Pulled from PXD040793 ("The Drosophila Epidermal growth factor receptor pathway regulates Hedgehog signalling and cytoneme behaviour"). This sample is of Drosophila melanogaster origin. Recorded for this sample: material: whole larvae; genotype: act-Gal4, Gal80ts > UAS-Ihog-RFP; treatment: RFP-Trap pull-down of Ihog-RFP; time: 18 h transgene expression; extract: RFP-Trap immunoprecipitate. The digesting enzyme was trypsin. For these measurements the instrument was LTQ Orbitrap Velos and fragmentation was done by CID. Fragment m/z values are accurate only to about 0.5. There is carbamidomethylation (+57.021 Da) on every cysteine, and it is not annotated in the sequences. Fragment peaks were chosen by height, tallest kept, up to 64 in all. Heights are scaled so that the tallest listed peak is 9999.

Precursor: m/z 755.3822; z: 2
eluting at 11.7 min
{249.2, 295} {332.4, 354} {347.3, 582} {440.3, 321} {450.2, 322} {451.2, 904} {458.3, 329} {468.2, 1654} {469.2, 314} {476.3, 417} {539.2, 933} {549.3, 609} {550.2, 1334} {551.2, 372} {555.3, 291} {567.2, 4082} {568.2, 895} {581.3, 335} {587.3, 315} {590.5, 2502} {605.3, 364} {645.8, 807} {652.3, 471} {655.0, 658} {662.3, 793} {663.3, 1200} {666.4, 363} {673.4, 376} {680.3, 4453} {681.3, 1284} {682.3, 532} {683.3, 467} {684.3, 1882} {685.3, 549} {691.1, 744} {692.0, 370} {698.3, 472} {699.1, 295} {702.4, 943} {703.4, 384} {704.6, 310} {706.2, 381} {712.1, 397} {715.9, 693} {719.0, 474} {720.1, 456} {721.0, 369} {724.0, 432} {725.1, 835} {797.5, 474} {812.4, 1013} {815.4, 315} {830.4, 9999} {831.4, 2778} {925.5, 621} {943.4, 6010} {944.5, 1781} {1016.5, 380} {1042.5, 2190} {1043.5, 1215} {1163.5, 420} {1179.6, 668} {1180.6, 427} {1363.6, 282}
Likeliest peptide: NSEHVIPKEEAEK (0.99)
Elemental formula: C64H104N18O24
Theoretical neutral mass: 1508.7471 Da
Cleavages seen: 9 of 12
Neutral mass: 1508.750 Da
What each peak is: y3 = 347.3; b4-H2O = 450.2; b4-NH3 = 451.2; b4 = 468.2; b4 13C = 469.2; y4 = 476.3; a5 = 539.2; b5-H2O = 549.3; b5-NH3 = 550.2; b5-NH3 13C = 551.2; b5 = 567.2; b5 13C = 568.2; y5-H2O = 587.3; y10²⁺ = 590.5; y5 = 605.3; y11-H2O²⁺ = 645.8; a6 = 652.3; b6-H2O = 662.3; b6-NH3 = 663.3; b6 = 680.3; b6 13C = 681.3; y12²⁺ = 698.3; y7-H2O = 812.4; y7 = 830.4; y7 13C = 831.4; y8-H2O = 925.5; y8 = 943.4; y8 13C = 944.5; b9-H2O = 1016.5; y9 = 1042.5; y9 13C = 1043.5; b10 = 1163.5; y10 = 1179.6; y10 13C = 1180.6; b12 = 1363.6